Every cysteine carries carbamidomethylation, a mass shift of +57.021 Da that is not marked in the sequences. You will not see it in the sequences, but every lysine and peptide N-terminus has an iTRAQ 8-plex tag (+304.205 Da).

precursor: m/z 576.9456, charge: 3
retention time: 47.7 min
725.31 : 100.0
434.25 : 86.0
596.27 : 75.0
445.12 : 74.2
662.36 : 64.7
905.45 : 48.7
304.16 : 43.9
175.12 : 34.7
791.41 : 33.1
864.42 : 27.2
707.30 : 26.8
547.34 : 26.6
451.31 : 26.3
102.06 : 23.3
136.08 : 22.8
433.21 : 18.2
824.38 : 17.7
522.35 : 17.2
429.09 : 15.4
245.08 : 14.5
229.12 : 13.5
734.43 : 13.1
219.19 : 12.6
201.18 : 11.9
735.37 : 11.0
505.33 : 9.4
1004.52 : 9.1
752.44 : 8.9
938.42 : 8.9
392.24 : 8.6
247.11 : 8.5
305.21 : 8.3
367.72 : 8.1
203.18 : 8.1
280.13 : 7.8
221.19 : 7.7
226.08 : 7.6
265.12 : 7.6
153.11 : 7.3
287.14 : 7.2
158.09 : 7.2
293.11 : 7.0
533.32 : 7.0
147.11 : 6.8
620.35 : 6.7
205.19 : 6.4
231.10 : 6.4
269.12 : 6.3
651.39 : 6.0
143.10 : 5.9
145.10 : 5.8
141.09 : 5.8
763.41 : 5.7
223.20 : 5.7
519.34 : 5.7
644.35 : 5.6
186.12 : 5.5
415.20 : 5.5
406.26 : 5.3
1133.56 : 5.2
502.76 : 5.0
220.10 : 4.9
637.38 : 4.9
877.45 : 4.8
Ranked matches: {"ELDENVEYEER": 0.99}
Modifications: only the fixed ones; Calculated monoisotopic mass: 1727.8157 Da; Precursor mass error: -0.4 ppm; Intensity explained: 66%; Cleavages seen: 10 of 10; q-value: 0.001; Protein: Retinoblastoma-binding protein 5 (Rbbp5, A6IC52); Position in protein: 338-348; Neutral mass: 1727.815 Da
Ion assignments: 102.06 immonium E, 136.08 immonium Y, 158.09 y1-NH3, 175.12 y1, 229.12 LD internal, 245.08 DE internal, 265.12 EY-CO internal, 287.14 y2-NH3, 293.11 EY internal, 304.16 y2, 305.21 whole tag, 406.26 a1, 415.20 y3-H2O, 433.21 y3, 434.25 b1, 519.34 a2, 547.34 b2, 596.27 y4, 644.35 b3-H2O, 662.36 b3, 707.30 y5-H2O, 725.31 y5, 763.41 a4, 791.41 b4, 824.38 y6, 877.45 a5, 905.45 b5, 938.42 y7, 1004.52 b6, 1133.56 b7

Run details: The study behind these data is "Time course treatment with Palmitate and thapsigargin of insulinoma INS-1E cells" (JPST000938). The sample was obtained from Rattus rattus. Conditions of this sample: material: INS-1E insulinoma cells; strain: INS-1E. The proteins underwent trypsin digestion. Spectra were recorded on LTQ Orbitrap Velos using HCD fragmentation.